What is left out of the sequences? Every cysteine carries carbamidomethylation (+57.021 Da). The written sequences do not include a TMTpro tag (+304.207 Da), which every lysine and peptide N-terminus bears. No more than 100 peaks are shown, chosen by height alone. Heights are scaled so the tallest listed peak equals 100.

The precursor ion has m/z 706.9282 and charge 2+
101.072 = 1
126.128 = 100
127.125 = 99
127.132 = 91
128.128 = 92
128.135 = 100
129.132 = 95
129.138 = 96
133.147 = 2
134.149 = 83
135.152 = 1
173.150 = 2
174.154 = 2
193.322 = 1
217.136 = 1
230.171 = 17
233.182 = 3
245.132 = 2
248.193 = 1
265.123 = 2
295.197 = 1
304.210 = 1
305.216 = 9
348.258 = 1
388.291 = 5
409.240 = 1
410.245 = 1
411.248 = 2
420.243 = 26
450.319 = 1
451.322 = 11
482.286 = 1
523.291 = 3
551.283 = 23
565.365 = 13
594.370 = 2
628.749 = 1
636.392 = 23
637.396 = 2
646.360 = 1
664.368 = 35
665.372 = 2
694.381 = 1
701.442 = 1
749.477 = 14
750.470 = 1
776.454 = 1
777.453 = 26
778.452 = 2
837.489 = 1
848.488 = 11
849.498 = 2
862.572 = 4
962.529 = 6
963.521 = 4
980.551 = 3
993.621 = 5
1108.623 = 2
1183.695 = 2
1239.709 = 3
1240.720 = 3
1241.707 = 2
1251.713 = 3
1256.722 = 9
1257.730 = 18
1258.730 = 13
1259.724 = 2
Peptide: DMLLANK - confident
Modifications: only the fixed ones | Elemental formula: C50[13C]14H111N11[15N]4O17S | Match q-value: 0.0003 | Source protein: Large ribosomal subunit protein uL10 (Rplp0, P14869) | Protein positions: 100-106 | Stretches of unproven order: none
Identified fragments:
451.322  y1
565.365  y2
862.572  y5
993.621  y6
420.243  b1
551.283  b2
664.368  b3
777.453  b4
848.488  b5
962.529  b6
646.360  b3-H2O
523.291  a2
217.136  int(ML-CO)
245.132  int(ML)
305.216  tag ion
126.128  tag reporter
127.125  tag reporter
127.132  tag reporter
128.128  tag reporter
128.135  tag reporter
129.132  tag reporter
129.138  tag reporter
133.147  tag reporter
134.149  tag reporter
135.152  tag reporter
665.372  b3 isotope
778.452  b4 isotope
849.498  b5 isotope

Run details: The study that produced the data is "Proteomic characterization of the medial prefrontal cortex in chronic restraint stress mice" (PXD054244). This sample is of Mus musculus origin. Experimental condition: material: medial prefrontal cortex. Cleaved with trypsin. MS/MS acquired on Orbitrap Fusion Lumos.